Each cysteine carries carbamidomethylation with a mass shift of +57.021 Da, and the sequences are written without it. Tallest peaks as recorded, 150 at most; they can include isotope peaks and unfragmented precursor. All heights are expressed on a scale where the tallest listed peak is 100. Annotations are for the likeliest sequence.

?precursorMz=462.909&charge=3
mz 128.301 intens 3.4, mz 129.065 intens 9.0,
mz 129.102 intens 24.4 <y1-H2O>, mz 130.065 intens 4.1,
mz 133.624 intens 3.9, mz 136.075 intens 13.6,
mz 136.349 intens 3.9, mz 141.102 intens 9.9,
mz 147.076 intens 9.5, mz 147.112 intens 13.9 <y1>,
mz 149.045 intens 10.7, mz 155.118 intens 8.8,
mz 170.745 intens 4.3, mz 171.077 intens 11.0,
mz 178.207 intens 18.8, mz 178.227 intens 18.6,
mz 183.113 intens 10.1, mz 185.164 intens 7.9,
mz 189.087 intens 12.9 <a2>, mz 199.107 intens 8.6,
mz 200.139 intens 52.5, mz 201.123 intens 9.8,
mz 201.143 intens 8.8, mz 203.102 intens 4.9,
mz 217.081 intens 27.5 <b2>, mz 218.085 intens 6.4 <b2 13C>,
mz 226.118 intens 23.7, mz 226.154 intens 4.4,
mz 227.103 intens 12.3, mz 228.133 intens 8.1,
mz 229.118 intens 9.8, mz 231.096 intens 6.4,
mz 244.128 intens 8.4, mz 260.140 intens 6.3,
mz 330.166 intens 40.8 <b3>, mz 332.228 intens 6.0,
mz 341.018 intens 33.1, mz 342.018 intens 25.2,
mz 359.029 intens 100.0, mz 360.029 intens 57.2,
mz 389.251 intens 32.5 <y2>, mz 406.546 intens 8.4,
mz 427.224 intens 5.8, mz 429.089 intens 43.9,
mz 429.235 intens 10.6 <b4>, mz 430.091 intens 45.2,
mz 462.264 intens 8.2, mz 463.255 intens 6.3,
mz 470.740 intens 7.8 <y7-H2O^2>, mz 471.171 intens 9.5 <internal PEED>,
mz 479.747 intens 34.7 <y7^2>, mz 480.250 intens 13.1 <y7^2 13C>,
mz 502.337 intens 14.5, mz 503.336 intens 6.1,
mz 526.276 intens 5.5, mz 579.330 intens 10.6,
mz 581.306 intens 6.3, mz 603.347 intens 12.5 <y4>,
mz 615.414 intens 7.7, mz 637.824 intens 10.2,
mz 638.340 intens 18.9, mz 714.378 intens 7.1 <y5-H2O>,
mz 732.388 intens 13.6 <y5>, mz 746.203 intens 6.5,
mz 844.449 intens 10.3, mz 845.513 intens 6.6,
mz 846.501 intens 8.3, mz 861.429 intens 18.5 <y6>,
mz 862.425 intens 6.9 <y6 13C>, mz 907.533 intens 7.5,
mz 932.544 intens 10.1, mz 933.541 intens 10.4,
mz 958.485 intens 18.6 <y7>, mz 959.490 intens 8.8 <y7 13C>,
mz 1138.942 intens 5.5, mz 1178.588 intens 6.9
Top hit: TDLVPEEDVK[+114.0429]K (confidence 0.99)
PTMs: a diglycine remnant of ubiquitin on K10
Chemical formula: C59H99N15O23
Calculated mass: 1385.7038 Da
Bond coverage: 8 of 10
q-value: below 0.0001

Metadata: Species sampled: Homo sapiens. Experimental condition: strain: HEK293T; material: cells; genotype: mysterin wild type overexpression; extract: K-ε-GG ubiquitin remnant peptide enrichment. The peptides result from digestion with trypsin. These are HCD spectra acquired on Orbitrap Fusion Lumos.